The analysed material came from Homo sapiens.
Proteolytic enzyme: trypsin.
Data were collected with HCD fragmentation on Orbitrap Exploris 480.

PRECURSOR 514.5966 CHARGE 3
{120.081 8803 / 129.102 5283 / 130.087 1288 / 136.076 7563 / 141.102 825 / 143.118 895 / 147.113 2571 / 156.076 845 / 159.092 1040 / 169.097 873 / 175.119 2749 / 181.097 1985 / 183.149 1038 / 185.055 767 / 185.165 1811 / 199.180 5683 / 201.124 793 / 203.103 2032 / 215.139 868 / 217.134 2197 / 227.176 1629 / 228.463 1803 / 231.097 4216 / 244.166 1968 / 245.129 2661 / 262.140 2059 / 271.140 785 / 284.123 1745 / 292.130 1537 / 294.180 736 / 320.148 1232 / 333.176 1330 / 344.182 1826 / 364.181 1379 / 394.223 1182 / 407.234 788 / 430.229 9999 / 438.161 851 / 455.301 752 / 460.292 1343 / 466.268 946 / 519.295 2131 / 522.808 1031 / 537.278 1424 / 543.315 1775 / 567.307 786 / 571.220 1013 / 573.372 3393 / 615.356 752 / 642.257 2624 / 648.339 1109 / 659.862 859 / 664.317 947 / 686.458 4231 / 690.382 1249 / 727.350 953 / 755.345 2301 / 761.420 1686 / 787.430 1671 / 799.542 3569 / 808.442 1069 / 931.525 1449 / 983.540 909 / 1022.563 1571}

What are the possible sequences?
FNGHDALPFIPADK
Est. probability: 99%

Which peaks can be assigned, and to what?
Imm-F: 120.081
y1-H2O: 129.102
y1-NH3: 130.087
y1: 147.113
y2: 262.140
int. PAD: 284.123
y3: 333.176
y7++: 394.223
y4: 430.229
y5: 543.315
b5: 571.220
b6: 642.257
y6: 690.382
a7: 727.350
b7: 755.345
y7: 787.430
Further peaks fit a co-eluting peptide: TEIIILATR [z=2] - y1 175.119, b2 231.097, b3 344.182, y5 573.372, y6 686.458, y7 799.542